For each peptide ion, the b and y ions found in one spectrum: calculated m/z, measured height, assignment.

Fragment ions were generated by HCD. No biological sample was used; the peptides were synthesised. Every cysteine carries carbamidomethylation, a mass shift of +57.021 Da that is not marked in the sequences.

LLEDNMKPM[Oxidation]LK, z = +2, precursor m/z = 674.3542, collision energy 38
(147.1128 170)(y1) (227.1754 430)(b2) (260.1969 160)(y2) (356.2180 30)(b3) (407.2323 90)(y3)
(439.2354 40)(y7(2+)) (471.2449 30)(b4) (496.7488 40)(y8(2+)) (504.2850 999)(y4) (561.2701 60)(y9(2+))
(617.8121 40)(y10(2+)) (632.3800 170)(y5) (716.3284 20)(b6) (763.4205 70)(y6) (877.4634 90)(y7)
(992.4904 100)(y8) (1121.5330 140)(y9) (1234.6171 10)(y10)

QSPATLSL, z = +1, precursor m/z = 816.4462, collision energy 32
(216.0979 150)(b2) (219.1339 210)(y2) (384.1878 150)(b4) (433.2657 100)(y4) (485.2354 190)(b5)
(598.3195 200)(b6) (601.3555 999)(y6) (685.3515 60)(b7)

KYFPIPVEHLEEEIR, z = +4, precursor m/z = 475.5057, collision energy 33
(175.1190 120)(y1) (268.6470 20)(b4(2+)) (288.2030 260)(y2) (292.1656 20)(b2) (417.2456 60)(y3)
(417.5507 160)(y10(3+)) (439.2340 539)(b3) (463.2405 360)(y7(2+)) (527.7618 170)(y8(2+)) (536.2867 619)(b4)
(546.2882 140)(y4) (577.2960 170)(y9(2+)) (625.8224 999)(y10(2+)) (649.3708 70)(b5) (675.3308 300)(y5)
(788.4149 310)(y6) (925.4738 220)(y7) (1054.5164 210)(y8) (1153.5848 40)(y9)

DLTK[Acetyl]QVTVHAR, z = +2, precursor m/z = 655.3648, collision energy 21
(175.1190 170)(y1) (229.1183 170)(b2) (246.1561 120)(y2) (383.2150 559)(y3) (490.7854 370)(y8(2+))
(541.3093 999)(y9(2+)) (583.3311 699)(y5) (597.8513 140)(y10(2+)) (628.3301 180)(b5) (682.3995 529)(y6)
(727.3985 440)(b6) (810.4581 879)(y7) (980.5636 150)(y8) (1064.5735 120)(b9) (1081.6113 100)(y9)

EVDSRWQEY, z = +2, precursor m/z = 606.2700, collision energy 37
(182.0812 779)(y1) (229.1183 80)(b2) (587.2784 210)(b5) (773.3577 150)(b6) (781.3628 80)(y5)
(868.3948 539)(y6) (901.4163 170)(b7) (983.4218 999)(y7) (1030.4589 80)(b8) (1082.4901 50)(y8)

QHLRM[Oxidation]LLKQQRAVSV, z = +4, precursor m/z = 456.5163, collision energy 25
(118.0863 624)(y1) (205.1183 624)(y2) (482.2854 375)(y12(3+)) (519.9801 624)(y13(3+)) (531.3250 125)(y5)
(535.3099 375)(b4) (540.3156 250)(b13(3+)) (565.6664 375)(y14(3+)) (569.3263 999)(b14(3+))

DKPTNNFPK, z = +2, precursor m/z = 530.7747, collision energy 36
(147.1128 40)(y1) (244.1292 120)(b2) (244.1656 300)(y2) (391.2340 70)(y3) (409.2138 270)(y7(2+))
(473.2613 40)(y8(2+)) (505.2769 60)(y4) (619.3198 130)(y5) (670.3155 20)(b6) (720.3675 240)(y6)
(817.4203 999)(y7)

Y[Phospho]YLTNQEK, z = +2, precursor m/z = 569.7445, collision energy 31
(147.1128 70)(y1) (276.1554 80)(y2) (366.6980 10)(y6(2+)) (404.2140 80)(y3) (407.1003 350)(b2)
(518.2569 270)(y4) (520.1843 30)(b3) (619.3046 929)(y5) (621.2320 30)(b4) (732.3887 999)(y6)
(895.4520 130)(y7)

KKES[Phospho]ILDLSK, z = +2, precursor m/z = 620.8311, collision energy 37
(147.1128 999)(y1) (234.1448 909)(y2) (257.1972 250)(b2) (347.2289 553)(y3) (462.2558 339)(y4)
(575.3399 161)(y5) (688.4240 161)(y6) (894.4332 143)(b7)

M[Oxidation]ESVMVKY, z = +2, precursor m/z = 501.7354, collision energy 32
(182.0812 839)(y1) (277.0853 290)(b2) (310.1761 999)(y2) (364.1173 90)(b3) (409.2445 220)(y3)
(463.1857 180)(b4) (540.2850 220)(y4) (594.2262 90)(b5) (639.3535 70)(y5) (726.3855 180)(y6)
(821.3896 30)(b7)

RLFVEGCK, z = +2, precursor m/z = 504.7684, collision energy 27
(147.1128 749)(y1) (258.6683 10)(b4(2+)) (270.1924 50)(b2) (307.1435 300)(y2) (323.1896 80)(b5(2+))
(351.7003 70)(b6(2+)) (364.1649 889)(y3) (417.2609 130)(b3) (431.7156 20)(b7(2+)) (493.2075 250)(y4)
(516.3293 460)(b4) (592.2759 80)(y5) (645.3719 999)(b5) (702.3933 589)(b6) (739.3444 70)(y6)
(852.4284 90)(y7) (862.4240 619)(b7)